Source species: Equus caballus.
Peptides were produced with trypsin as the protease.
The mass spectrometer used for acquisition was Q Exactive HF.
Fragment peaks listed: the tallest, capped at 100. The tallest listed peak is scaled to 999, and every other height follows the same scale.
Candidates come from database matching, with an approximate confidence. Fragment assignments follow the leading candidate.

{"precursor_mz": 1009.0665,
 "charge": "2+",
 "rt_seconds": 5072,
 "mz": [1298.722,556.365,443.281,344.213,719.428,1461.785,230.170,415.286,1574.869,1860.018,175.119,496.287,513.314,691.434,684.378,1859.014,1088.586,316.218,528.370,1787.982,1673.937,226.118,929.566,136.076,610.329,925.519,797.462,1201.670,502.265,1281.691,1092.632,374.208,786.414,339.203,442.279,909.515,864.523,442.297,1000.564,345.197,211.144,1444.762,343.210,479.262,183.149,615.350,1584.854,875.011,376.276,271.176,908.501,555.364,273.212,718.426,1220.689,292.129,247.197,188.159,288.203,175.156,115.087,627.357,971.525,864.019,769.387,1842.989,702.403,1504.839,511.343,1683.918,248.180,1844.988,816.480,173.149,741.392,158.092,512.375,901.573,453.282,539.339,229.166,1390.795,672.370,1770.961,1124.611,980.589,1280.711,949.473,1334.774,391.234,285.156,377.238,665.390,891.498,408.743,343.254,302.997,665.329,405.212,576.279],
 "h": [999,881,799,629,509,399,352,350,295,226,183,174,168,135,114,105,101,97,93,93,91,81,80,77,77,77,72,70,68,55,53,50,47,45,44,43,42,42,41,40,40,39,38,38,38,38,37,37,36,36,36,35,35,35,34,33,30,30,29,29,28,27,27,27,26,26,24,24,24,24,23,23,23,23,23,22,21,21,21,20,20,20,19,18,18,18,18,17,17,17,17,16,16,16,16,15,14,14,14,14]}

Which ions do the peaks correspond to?
175.119 y1 +R | 288.203 y2 +L | 513.314 y4 +PQ | 627.357 y5 +N | 684.378 y6 +G | 797.462 y7 +L | 925.519 y8 +Q | 1088.586 y9 +Y | 1201.670 y10 +L | 1298.722 y11 +P | 1461.785 y12 +Y | 1574.869 y13 +L | 1673.937 y14 +V | 344.213 b1 +(+229.16)-N | 443.281 b2 +V | 556.365 b3 +L | 719.428 b4 +Y | 816.480 b5 +P | 929.566 b6 +L | 1092.632 b7 +Y | 1220.689 b8 +Q | 1390.795 b10 +LG | 1504.839 b11 +N | 158.092 y1-NH3 | 271.176 y2-NH3 | 496.287 y4-NH3 | 610.329 y5-NH3 | 908.501 y8-NH3 | 1281.691 y11-NH3 | 1444.762 y12-NH3 | 539.339 b3-NH3 | 702.403 b4-NH3 | 1584.854 b12-NH3 | 316.218 a1 | 415.286 a2 | 528.370 a3 | 691.434 a4 | 901.573 a6 | 1000.564 precursor-NH3^2 | 183.149 internal-PL-CO | 211.144 internal-PL | 226.118 internal-PQ | 285.156 internal-LGN | 292.129 internal-YQ | 339.203 internal-PQL | 374.208 internal-LYP | 405.212 internal-LYQ | 502.265 internal-PLYQ | 615.350 internal-PLYQL | 672.370 internal-PLYQLG | 136.076 Y immonium | 230.170 intact tag

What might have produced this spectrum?
(+229.16)-NVLYPLYQLGNPQLR - very high

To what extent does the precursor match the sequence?
Using the theoretical m/z of 1009.0752, one obtains an error of -8.7 ppm.